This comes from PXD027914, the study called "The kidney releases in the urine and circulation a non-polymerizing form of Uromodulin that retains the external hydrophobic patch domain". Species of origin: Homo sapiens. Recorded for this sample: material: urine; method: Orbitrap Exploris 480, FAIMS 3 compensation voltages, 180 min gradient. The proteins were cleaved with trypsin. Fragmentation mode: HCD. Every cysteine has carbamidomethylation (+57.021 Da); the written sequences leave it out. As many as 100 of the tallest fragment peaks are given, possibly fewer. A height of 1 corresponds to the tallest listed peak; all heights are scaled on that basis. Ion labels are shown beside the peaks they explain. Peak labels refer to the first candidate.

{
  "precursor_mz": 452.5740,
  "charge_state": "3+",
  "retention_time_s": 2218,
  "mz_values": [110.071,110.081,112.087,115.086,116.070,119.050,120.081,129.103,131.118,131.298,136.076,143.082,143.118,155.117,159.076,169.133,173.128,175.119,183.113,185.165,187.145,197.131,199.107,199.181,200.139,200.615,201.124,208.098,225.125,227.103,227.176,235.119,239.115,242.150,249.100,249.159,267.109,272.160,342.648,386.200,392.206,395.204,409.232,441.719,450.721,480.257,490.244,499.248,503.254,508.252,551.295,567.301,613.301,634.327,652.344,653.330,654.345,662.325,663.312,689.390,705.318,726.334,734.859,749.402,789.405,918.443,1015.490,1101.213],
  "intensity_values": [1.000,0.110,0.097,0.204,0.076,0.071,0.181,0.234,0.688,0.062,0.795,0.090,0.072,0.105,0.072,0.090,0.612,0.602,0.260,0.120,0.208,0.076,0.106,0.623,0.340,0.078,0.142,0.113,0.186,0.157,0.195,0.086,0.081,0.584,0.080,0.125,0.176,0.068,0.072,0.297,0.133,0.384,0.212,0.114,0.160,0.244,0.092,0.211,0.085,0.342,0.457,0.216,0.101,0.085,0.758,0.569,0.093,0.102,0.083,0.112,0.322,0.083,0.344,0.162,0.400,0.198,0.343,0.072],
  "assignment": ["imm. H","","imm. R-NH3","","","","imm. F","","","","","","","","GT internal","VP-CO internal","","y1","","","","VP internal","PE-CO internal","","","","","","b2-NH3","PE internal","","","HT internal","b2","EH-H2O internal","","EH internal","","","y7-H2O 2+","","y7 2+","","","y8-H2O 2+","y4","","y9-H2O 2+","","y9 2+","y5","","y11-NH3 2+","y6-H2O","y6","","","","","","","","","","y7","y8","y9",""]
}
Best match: LQVPEHTAFGTR (confidence 0.99)
Modified residues: none; Elemental formula: C60H94N18O18; Theoretical neutral mass: 1354.6993 Da; Precursor mass error: +0.6 ppm; Explained intensity: 47%; Backbone bonds with an ion: 8 of 11; From protein: Protocadherin-16 (DCHS1, Q96JQ0); Residues: 150-161; Species: Homo sapiens; Peptide ends: one end was not made by the enzyme